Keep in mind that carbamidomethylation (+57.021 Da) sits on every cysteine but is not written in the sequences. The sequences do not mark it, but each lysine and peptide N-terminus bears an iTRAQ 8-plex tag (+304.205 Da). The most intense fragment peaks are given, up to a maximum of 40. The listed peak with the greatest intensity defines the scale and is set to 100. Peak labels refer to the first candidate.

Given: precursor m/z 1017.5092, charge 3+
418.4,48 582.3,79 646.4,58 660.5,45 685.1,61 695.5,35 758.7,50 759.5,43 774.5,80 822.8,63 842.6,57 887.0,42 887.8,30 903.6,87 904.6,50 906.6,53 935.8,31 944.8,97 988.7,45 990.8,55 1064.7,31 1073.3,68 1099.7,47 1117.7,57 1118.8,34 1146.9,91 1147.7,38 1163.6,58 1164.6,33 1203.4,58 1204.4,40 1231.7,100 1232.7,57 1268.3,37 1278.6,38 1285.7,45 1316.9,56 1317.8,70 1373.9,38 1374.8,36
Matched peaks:
646.4	y6
906.6	y8
1163.6	y10
1278.6	y11
418.4	b1
660.5	b3
988.7	b6
1117.7	b7
685.1	b9++
758.7	b10++
822.8	b11++
887.0	b12++
944.8	b13++
1073.3	b15++
1146.9	b16++
1203.4	b17++
1316.9	b20++
1099.7	b7-H2O
1231.7	b8 or b18++
1118.8	b7 M+1
1164.6	y10 M+1
Best hit: LLESLQENHFQEDEQFLGAVM(+15.99)PR
How sure: 99%
Modified residues: oxidation on M21; Precursor mass error: -2.1 ppm; Share of listed intensity explained: 56%; Neutral mass: 3049.506 Da

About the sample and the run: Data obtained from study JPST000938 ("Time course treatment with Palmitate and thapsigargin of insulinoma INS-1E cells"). Sample: Rattus rattus. The sample: material: INS-1E insulinoma cells; strain: INS-1E. The protein sample was treated with trypsin for digestion. Spectra were recorded on LTQ Orbitrap Velos using CID fragmentation. Fragment masses are of low resolution, good to about 0.5 m/z.